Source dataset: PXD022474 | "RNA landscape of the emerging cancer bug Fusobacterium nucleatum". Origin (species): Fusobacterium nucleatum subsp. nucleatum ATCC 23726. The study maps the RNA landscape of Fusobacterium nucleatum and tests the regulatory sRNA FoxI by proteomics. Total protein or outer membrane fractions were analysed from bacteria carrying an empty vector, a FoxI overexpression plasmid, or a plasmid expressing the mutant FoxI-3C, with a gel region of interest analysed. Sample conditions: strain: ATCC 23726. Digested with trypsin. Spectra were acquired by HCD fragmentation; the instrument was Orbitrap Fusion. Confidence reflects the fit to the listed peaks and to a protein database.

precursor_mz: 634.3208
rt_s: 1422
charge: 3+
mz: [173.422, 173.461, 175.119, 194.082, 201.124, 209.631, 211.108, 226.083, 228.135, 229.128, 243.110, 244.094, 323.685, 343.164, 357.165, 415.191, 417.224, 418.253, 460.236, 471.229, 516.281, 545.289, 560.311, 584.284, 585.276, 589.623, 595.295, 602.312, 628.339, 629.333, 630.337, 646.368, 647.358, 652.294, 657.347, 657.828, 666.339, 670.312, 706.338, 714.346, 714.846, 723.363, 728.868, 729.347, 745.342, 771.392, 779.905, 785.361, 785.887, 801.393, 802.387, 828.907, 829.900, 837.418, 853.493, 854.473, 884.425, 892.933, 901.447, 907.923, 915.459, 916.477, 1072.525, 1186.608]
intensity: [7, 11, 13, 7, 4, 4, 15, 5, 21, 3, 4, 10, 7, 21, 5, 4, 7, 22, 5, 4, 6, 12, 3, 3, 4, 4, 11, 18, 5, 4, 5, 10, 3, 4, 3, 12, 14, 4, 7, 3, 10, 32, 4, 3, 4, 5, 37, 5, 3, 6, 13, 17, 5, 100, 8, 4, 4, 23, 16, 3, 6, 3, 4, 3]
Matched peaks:
mz,ion
175.119,y1 +R
418.253,y3 +SR
209.631,y3++
646.368,y5 +ID
323.685,y5++
460.236,y8++ +TGD
545.289,y10++ +GL
602.312,y11++ +N
666.339,y12++ +Q
723.363,y13++ +N
779.905,y14++ +L
837.418,y15++ +D
901.447,y16++ +Q
228.135,b2 +VQ
343.164,b3 +D
629.333,y5-NH3
801.393,y7-NH3
657.828,y12-NH3++
714.846,y13-NH3++
771.392,y14-NH3++
828.907,y15-NH3++
892.933,y16-NH3++
211.108,b2-NH3
243.110,internal NQ
244.094,internal QD
What it could be:
1) VQDLNQNGLTGDIDSRR | almost certain, 99%
Molecular formula: C76H129N27O30; Calculated monoisotopic mass: 1899.9399 Da; Mass error: +0.4 ppm; Intensity explained: 69%; Backbone bonds with an ion: 11 of 16; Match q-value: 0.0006; Source protein: Outer membrane protein transport protein, Ompp1/FadL/TodX family (HMPREF0397_0080, D5RA45); Residues: 244-260; Taxon: Fusobacterium nucleatum; Stretches of unproven order: G8-L9, T10-D12, I13-D14, S15-R16